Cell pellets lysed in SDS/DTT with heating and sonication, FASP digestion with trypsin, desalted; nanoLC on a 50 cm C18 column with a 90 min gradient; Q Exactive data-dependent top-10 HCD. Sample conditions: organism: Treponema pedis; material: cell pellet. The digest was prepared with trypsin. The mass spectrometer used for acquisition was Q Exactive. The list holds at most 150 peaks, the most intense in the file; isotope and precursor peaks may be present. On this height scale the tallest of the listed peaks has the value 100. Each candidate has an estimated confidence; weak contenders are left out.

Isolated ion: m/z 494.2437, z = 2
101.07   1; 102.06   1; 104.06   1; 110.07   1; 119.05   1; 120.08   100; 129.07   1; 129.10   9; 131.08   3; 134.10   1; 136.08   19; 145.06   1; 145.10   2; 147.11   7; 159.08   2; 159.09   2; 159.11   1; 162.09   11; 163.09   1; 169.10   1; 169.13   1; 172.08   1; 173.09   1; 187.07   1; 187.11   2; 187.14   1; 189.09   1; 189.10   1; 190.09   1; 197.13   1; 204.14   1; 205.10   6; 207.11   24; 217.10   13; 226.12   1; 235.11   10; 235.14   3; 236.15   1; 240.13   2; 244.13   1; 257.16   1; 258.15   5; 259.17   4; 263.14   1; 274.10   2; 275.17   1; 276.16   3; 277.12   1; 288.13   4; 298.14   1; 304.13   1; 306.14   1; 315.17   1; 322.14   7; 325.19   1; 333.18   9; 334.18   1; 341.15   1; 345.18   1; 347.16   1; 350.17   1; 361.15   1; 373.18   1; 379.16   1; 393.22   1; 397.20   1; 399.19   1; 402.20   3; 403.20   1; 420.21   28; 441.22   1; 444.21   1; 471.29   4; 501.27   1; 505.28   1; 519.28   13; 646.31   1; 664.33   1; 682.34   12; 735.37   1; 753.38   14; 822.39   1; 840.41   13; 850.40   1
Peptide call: FSAYVSGEK, 0.99
Elemental formula: C45H66N10O15 | Calculated monoisotopic mass: 986.4709 Da | Intensity explained: 86% | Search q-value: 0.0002 | From protein: Protease 2 (ptrB, S5ZKZ4) | Position in protein: 258-266 | Order not shown by the fragments: none
Explained peaks: 147.11 [y1] | 276.16 [y2] | 333.18 [y3] | 420.21 [y4] | 519.28 [y5] | 682.34 [y6] | 753.38 [y7] | 840.41 [y8] | 235.11 [b2] | 306.14 [b3] | 129.10 [y1-H2O] | 258.15 [y2-H2O] | 315.17 [y3-H2O] | 402.20 [y4-H2O] | 501.27 [y5-H2O] | 664.33 [y6-H2O] | 735.37 [y7-H2O] | 217.10 [b2-H2O] | 288.13 [b3-H2O] | 207.11 [a2] | 131.08 [int(SA-CO)] | 145.06 [int(SG)] | 159.08 [int(SA)] | 159.11 [int(VS-CO)] | 169.10 [int(VS-H2O)] | 187.07 [int(GE)] | 187.11 [int(VS)] | 226.12 [int(VSG-H2O)] | 235.14 [int(YV-CO)] | 244.13 [int(VSG)] | 263.14 [int(YV)] | 274.10 [int(SGE)] | 304.13 [int(SAY-H2O)] | 322.14 [int(SAY)] | 334.18 [int(AYV)] | 350.17 [int(YVS)] | 373.18 [int(VSGE)] | 102.06 [Imm-E] | 120.08 [Imm-F] | 136.08 [Imm-Y] | 236.15 [int(YV-CO) 13C] | 403.20 [y4-H2O 13C]